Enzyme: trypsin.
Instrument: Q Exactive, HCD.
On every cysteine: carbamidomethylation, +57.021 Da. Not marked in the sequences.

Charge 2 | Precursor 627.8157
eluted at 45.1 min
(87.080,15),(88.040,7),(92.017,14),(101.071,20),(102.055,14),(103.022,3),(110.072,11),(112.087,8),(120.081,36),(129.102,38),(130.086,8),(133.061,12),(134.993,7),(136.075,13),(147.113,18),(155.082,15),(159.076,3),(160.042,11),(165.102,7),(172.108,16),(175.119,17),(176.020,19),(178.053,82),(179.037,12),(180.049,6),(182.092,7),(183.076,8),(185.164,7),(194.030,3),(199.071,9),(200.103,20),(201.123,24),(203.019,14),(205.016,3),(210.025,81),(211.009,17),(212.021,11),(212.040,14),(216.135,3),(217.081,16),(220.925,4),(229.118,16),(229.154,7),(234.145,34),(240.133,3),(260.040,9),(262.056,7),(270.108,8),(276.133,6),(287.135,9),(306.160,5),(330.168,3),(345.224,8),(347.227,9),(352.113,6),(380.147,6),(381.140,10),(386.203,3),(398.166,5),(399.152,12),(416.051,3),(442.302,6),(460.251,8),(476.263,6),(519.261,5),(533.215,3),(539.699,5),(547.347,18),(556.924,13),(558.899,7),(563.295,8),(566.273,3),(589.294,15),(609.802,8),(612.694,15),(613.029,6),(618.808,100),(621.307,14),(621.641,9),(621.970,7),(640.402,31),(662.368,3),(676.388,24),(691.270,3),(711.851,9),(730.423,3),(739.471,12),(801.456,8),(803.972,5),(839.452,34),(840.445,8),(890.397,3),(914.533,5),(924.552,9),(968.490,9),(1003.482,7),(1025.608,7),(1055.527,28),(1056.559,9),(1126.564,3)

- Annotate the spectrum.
  101.071 (a1), 102.055 (imm E), 129.102 (y1-H2O), 130.086 (y1-NH3), 136.075 (imm Y), 147.113 (y1), 172.108 (a2), 182.092 (b2-H2O), 183.076 (b2-NH3), 200.103 (b2), 216.135 (y2-H2O), 234.145 (y2), 270.108 (b3-NH3), 287.135 (b3), 330.168 (ESL internal), 347.227 (y3), 380.147 (SEY internal), 398.166 (b4-H2O), 399.152 (b4-NH3), 442.302 (y4-H2O), 519.261 (y9-H2O^2), 547.347 (y5), 618.808 (p-H2O^2), 676.388 (y6), 839.452 (y7), 890.397 (b8-H2O), 968.490 (y8), 1003.482 (b9-H2O), 1055.527 (y9), 1126.564 (y10)

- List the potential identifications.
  {"QASEYESLISK": "confident, 99%"}

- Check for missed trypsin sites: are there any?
  Missed sites: 0.

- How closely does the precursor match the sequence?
  Calculated m/z 627.8142 implies an error of +2.3 ppm.

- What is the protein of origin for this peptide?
  Girdin (CCDC88A, Q3V6T2), residues 1170 to 1180.

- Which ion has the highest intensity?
  mz=618.808; ion=p-H2O^2; description=the whole peptide after loss of water